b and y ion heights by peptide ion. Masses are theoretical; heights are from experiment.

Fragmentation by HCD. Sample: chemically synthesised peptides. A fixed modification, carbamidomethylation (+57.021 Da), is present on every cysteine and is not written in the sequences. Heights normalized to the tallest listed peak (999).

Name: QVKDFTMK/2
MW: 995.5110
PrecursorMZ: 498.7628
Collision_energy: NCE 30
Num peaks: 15
147.113 999 y1+
228.134 107 b2+
278.153 416 y2+
379.201 261 y3+
385.199 190 y6++
425.710 62 b7++
434.733 87 y7++
471.256 41 b4+
526.269 513 y4+
618.325 19 b5+
641.296 589 y5+
719.372 43 b6+
769.391 906 y6+
850.413 98 b7+
868.460 102 y7+

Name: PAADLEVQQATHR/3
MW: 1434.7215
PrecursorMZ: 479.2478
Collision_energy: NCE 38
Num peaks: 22
156.593 34 y2++
169.097 480 b2+
175.119 741 y1+
207.116 41 y3++
240.134 394 b3+
242.635 31 y4++
306.664 17 y5++
312.178 198 y2+
355.161 999 b4+
413.226 427 y3+
468.245 364 b5+
484.263 666 y4+
597.288 586 b6+
612.321 761 y5+
634.323 24 y11++
669.842 35 y12++
696.356 91 b7+
740.380 480 y6+
824.415 34 b8+
839.448 208 y7+
968.491 121 y8+
1081.575 27 y9+

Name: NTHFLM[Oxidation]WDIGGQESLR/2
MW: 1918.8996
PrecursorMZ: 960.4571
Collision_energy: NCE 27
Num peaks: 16
175.119 238 y1+
353.157 494 b3+
375.235 155 y3+
500.225 500 b4+
613.309 438 b5+
746.379 331 y7+
760.345 268 b6+
852.912 999 y14++
859.463 581 y8+
903.436 203 y15++
974.490 260 y9+
1061.451 202 b8+
1160.569 395 y10+
1307.605 353 y11+
1420.689 318 y12+
1567.757 299 y13+

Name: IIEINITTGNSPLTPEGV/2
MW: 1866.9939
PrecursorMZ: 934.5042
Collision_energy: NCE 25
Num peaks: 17
227.175 15 b2+
356.218 48 b3+
401.203 999 y4+
469.302 12 b4+
502.251 132 y5+
583.345 97 b5+
696.429 92 b6+
712.388 127 y7+
797.477 40 b7+
799.420 62 y8+
970.484 40 y10+
1069.589 34 b10+
1071.532 41 y11+
1156.621 135 b11+
1172.579 66 y12+
1366.758 18 b13+
1467.805 110 b14+

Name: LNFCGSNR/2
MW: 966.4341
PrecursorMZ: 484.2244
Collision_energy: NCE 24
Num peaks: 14
175.119 26 y1+
228.134 654 b2+
289.162 31 y2+
297.127 26 y5++
370.661 288 y6++
375.203 235 b3+
376.194 45 y3+
427.682 115 y7++
433.215 566 y4+
535.233 24 b4+
592.255 3 b5+
593.246 530 y5+
740.314 999 y6+
854.357 221 y7+